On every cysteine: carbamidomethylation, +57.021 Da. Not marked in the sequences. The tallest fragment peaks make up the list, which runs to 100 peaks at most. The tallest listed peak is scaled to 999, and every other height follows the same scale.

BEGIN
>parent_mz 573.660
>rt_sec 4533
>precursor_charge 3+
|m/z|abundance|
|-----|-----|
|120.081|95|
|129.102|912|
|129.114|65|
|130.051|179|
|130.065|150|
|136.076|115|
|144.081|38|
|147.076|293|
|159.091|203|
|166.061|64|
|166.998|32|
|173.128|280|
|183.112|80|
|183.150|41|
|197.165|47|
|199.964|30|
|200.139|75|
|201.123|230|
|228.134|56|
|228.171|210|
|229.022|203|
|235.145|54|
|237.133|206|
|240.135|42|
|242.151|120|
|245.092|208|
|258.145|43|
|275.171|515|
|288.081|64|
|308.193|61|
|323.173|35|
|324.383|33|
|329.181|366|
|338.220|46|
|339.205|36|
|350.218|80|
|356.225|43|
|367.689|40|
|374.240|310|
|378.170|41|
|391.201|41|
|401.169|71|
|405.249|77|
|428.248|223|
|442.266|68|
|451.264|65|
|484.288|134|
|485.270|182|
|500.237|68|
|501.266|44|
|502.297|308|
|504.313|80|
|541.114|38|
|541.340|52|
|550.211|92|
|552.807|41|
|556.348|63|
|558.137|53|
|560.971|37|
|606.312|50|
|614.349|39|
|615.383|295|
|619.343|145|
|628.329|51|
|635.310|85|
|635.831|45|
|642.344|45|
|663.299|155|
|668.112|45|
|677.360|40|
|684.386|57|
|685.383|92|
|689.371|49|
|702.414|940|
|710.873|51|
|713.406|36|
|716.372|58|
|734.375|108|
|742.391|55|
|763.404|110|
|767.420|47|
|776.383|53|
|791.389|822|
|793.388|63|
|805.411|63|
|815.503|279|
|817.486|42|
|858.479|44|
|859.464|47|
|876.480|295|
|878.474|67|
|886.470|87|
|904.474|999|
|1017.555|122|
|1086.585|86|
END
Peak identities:
y1 +Q 147.076
y2 +K 275.171
y3 +V 374.240
y4 +Q 502.297
y5 +L 615.383
y5++ 308.193
y6 +S 702.414
y7 +I 815.503
b3 +KIY 405.249
b4 +V 504.313
b5 +D 619.343
b6 +D 734.375
b6++ 367.689
b7 +G 791.389
b8 +L 904.474
b9 +I 1017.555
b10++ +S 552.807
y1-NH3 130.051
y2-NH3 258.145
y4-H2O 484.288
y4-NH3 485.270
y6-NH3 685.383
b8-H2O 886.470
b10-H2O 1086.585
a8 876.480
int(IS-CO) 173.128
int(IS-H2O) 183.112
int(QV-CO) 200.139
int(IS) 201.123
int(QV) 228.134
int(VK) 228.171
int(LQ) 242.151
int(DDG) 288.081
int(SLQ) 329.181
int(DDGL) 401.169
int(SLQV) 428.248
int(ISLQ) 442.266
Y immonium 136.076
Proposed sequence: KIYVDDGLISLQVKQ
Match confidence: 0.99
Share of listed intensity explained: 65%; Order not shown by the fragments: K1-Y3

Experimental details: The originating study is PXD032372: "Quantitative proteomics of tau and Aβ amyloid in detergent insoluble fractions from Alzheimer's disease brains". This one is from Homo sapiens. Experimental condition: material: frontal cortex; clinical group: Alzheimer's disease. The digestion used Lys-N. Precursors were fragmented using HCD; instrument: Orbitrap Eclipse.